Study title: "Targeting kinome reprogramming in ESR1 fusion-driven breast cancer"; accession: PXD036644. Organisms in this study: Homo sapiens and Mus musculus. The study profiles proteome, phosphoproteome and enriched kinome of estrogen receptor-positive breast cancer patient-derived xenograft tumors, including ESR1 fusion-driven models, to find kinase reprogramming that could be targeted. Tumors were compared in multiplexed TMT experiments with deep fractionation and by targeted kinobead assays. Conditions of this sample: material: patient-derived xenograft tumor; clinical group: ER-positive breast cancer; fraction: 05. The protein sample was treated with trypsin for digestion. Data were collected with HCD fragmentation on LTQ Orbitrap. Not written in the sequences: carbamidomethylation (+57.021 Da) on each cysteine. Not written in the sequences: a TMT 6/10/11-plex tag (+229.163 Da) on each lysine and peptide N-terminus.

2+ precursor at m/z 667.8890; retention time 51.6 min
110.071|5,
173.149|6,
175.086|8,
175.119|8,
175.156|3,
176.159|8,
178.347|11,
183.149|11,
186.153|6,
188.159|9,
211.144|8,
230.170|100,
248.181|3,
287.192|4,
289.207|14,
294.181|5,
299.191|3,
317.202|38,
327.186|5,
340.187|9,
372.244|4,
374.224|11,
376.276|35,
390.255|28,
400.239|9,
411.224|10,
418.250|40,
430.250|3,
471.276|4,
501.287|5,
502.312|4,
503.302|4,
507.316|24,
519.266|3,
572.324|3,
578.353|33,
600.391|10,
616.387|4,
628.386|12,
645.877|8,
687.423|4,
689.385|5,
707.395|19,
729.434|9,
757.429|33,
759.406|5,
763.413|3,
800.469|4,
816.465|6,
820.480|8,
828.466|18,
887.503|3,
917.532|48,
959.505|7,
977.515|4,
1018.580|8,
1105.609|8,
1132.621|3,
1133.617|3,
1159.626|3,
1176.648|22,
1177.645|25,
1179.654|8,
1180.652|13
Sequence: STPLEAMK [99%]
Mods: only the fixed ones
Monoisotopic mass: 1333.7681 Da
Bonds covered: 7 of 7
Specificity: one end was not made by the enzyme
Residues whose order the peaks leave open: none
Annotation: 376.276: y1 +K | 507.316: y2 +M | 578.353: y3 +A | 707.395: y4 +E | 820.480: y5 +L | 917.532: y6 +P | 1018.580: y7 +T | 317.202: b1 +S | 418.250: b2 +T | 628.386: b4 +PL | 757.429: b5 +E | 828.466: b6 +A | 959.505: b7 +M | 689.385: y4-18 | 400.239: b2-18 | 289.207: a1 | 390.255: a2 | 600.391: a4 | 729.434: a5 | 800.469: a6 | 183.149: int PL-28 | 211.144: int PL | 340.187: int PLE | 411.224: int PLEA | 230.170: whole tag